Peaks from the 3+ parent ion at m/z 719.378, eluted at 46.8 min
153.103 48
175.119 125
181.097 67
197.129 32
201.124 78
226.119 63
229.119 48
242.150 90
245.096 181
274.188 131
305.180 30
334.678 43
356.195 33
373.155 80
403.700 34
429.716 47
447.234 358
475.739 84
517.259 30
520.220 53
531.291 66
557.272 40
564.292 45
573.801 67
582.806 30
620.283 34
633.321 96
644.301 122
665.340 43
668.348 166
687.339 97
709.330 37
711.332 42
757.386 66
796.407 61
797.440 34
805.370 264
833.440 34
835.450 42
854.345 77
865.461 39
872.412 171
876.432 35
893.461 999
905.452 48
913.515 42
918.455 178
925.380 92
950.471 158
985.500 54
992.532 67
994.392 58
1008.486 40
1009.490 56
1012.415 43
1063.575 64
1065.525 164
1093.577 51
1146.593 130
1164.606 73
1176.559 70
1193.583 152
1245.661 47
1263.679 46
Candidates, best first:
1. LQNAHTGLDLTVPQHQEVR | high
Mods: none | Chemical formula: C92H150N30O30 | Intensity explained: 55% | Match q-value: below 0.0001 | Protein's organism: Homo sapiens | Measured neutral mass: 2155.112 Da | Order taken from the database: L1-Q2, G7-L8, Q16-E17
Peaks accounted for:
893.461	y_7
447.234	y_7++
668.348	y_5
950.471	b_9
274.188	y_2
1146.593	b_11-H2O
175.119	y_1
242.150	b_2
475.739	b_9++
201.124	TV internal
1164.606	b_11
573.801	b_11-H2O++
992.532	y_8
531.291	y_4
226.119	PQ internal
796.407	y_6
1093.577	y_9
229.119	LD internal
1245.661	b_12-H2O
1263.679	b_12
564.292	b_5
334.678	y_5++
665.340	b_6
835.450	b_8
865.461	y_15++
876.432	y_7-NH3
620.283	PQHQE internal
356.195	b_3
197.129	VP internal
582.806	b_11++

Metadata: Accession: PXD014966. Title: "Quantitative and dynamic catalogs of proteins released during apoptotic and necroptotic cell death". The sample was taken from Homo sapiens. Recorded for this sample: time: 1 h; method: label-free. Proteins were cut into peptides with trypsin. Tandem mass spectra were obtained by HCD.